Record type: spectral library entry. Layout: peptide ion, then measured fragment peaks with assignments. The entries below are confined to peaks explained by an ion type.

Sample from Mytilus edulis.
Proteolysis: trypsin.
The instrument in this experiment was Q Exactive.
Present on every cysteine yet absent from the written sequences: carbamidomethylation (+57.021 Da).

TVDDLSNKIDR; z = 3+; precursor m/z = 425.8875
158.092 13 y1-NH3
173.128 100 a2
175.118 52 y1
201.123 20 b2
290.145 8 y2
366.703 11 y6²⁺
403.229 14 y3
423.243 13 y7²⁺
480.756 8 y8²⁺
531.323 10 y4
538.270 20 y9²⁺
715.368 9 y6-NH3
732.397 43 y6
How sure: very strong, 99%

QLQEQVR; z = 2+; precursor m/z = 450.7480
84.045 60 E-H2O immonium
86.097 50 L/I immonium
101.071 82 a1
158.092 13 y1-NH3
175.119 59 y1
214.155 30 a2
224.139 37 b2-H2O
225.123 19 b2-NH3
274.187 22 y2
321.171 13 y5-H2O²⁺
353.181 13 b3-NH3
402.246 41 y3
441.743 73 prec-H2O²⁺
513.274 13 y4-H2O
531.288 78 y4
641.334 12 y5-H2O
642.318 39 y5-NH3
659.346 100 y5
772.423 12 y6
How sure: very strong, 99%

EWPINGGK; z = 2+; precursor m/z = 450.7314
70.065 73 P immonium
84.044 15 E-H2O immonium
84.081 37 K-NH3 immonium
86.096 100 L/I immonium
102.055 8 a1
129.102 33 y1-H2O
130.086 12 y1-NH3
147.112 20 y1
159.091 12 W immonium
183.148 35 PI-CO internal
204.133 8 y2
211.143 11 PI internal
261.154 23 y3
288.133 39 a2
293.170 50 y6²⁺
298.116 17 b2-H2O
325.186 10 PIN internal
358.170 13 y4-NH3
375.197 57 y4
488.280 26 y5
585.332 98 y6
How sure: very strong, 99%

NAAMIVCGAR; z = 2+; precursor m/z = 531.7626
86.096 54 L/I immonium
87.055 13 a1
104.053 16 M immonium
158.092 73 a2
175.118 61 y1
186.087 91 b2
229.128 14 a3
240.096 25 b3-NH3
257.123 72 b3
303.177 16 y3
388.162 11 b4
446.182 17 y4-NH3
463.207 29 y4
562.276 85 y5
675.358 96 y6
806.398 100 y7
877.434 88 y8
How sure: very strong, 99%